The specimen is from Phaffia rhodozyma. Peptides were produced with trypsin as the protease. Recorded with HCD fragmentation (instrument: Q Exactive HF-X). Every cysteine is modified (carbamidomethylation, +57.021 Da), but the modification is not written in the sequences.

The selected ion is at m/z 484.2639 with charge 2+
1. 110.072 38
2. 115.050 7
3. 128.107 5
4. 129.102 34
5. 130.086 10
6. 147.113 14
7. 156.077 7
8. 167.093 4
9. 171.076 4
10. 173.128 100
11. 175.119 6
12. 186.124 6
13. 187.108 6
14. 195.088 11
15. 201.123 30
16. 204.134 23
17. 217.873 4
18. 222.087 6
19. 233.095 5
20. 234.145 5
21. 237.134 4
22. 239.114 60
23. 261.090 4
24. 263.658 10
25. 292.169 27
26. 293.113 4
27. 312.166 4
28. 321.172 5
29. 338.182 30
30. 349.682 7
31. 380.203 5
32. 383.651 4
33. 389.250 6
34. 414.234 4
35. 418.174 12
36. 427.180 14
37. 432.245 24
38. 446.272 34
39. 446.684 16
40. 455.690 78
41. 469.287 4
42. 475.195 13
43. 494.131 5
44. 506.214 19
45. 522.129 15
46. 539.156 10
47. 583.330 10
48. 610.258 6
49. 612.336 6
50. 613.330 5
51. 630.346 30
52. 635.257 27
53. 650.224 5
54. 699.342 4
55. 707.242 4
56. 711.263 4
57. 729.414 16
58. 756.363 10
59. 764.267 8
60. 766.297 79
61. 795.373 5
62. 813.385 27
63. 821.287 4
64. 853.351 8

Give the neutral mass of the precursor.
First m/z − 1.00728, then × 2: 966.513 Da.

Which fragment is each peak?
y1 +K: 147.113
y2 +S: 234.145
y4 +PT: 432.245
y6 +PT: 630.346
y7 +V: 729.414
b2 +TH: 239.114
b3 +V: 338.182
y1-H2O: 129.102
y1-NH3: 130.086
y4-H2O: 414.234
y6-H2O: 612.336
imm(H): 110.072

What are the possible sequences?
THVPTPTSK, 0.99

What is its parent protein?
Glucose-repressible protein and related proteins (A0A0F7SL68), residues 265 to 273.

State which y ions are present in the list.
y1, y2, y4, y6 and y7.

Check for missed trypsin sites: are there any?
None were missed.

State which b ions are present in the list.
b2 and b3.